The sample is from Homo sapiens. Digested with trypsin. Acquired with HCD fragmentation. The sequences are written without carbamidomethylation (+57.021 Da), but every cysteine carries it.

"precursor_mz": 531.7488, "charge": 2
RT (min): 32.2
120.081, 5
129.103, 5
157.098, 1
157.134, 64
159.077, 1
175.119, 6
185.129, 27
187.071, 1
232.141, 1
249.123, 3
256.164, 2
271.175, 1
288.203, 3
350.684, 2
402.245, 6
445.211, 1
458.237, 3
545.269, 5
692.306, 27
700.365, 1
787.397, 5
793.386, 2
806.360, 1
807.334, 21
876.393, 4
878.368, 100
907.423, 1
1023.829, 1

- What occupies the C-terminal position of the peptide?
  R, arginine.

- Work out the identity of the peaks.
  y1 (175.119) | y2 (288.203) | y5 (692.306) | y6 (807.334) | y7 (878.368) | b2 (185.129) | b3 (256.164) | y2-NH3 (271.175) | a2 (157.134) | AD-CO internal (159.077) | AD internal (187.071)

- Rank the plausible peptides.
  AIADCEN[Deamidated]IR
Conf.: near certain